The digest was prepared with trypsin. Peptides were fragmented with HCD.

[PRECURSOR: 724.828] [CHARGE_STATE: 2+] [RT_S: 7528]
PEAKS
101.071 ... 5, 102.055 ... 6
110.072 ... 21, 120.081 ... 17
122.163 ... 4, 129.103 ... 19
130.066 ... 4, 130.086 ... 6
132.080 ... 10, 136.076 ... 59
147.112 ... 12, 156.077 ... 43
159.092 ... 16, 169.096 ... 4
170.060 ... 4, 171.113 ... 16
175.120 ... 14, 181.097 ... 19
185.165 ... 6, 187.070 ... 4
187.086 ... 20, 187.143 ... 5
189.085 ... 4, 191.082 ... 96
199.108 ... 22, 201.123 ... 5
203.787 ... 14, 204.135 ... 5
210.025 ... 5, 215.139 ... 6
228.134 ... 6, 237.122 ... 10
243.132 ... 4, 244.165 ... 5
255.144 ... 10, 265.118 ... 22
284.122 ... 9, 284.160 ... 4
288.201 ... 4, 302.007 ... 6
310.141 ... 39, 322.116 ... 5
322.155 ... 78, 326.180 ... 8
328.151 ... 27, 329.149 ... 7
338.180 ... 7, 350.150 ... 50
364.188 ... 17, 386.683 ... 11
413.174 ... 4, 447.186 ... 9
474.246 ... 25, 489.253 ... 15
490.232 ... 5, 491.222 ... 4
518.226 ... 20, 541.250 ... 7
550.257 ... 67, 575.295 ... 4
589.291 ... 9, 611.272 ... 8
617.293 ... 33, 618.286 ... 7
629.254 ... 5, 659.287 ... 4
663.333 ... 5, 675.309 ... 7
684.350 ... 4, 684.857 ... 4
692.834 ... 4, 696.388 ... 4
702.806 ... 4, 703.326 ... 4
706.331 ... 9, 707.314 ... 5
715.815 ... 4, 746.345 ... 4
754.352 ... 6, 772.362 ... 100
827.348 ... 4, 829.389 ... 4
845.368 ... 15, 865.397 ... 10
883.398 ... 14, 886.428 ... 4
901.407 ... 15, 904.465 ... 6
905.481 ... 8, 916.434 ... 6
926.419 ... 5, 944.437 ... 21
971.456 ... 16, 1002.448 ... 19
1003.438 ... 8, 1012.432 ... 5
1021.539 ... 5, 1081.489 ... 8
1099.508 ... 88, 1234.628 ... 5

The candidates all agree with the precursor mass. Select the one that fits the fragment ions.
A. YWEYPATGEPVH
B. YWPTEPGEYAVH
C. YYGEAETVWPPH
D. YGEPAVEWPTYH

(B)

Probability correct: 0.99
Explained peaks:
imm(E) 102.055
imm(H) 110.072
imm(Y) 136.076
y1 156.077
imm(W) 159.092
int. AV 171.113
int. PT-H2O 181.097
int. GE 187.070
int. PT 199.108
y2 255.144
int. EPG 284.122
int. PTE-H2O 310.141
a2 322.155
y3 326.180
int. PTE 328.151
y6-H2O++ 329.149
b2 350.150
y7++ 386.683
int. PGEY 447.186
y4 489.253
int. PGEYA 518.226
y10-H2O++ 541.250
y10++ 550.257
int. PGEYAV 617.293
y5 618.286
b5-H2O 659.287
y6 675.309
parent-H2O++ 715.815
y7-H2O 754.352
y7 772.362
y8-H2O 883.398
y8 901.407
y9 1002.448
y10-H2O 1081.489
y10 1099.508